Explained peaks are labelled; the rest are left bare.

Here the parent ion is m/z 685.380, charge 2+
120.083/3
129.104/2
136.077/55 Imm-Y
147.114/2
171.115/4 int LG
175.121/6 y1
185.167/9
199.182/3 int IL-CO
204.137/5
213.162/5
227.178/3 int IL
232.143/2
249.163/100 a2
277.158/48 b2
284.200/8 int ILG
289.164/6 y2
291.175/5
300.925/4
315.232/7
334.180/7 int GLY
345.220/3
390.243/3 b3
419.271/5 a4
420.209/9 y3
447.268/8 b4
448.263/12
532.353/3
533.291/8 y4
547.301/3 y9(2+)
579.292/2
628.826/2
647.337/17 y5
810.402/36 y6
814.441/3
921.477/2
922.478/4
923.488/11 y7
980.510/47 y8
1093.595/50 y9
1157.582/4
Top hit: YILGLYNLMNR (99%)
Elemental formula: C63H100N16O16S
Calculated mass: 1368.7224 Da
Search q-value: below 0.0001
Observed mass: 1368.745 Da
Order taken from the database: Y1-I2

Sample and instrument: Sample details: material: bacterial cells; medium: meat simulation medium; time: exponential growth phase. Protease used: trypsin. The mass spectrometer used was Q Exactive HF-X, with HCD as the fragmentation method.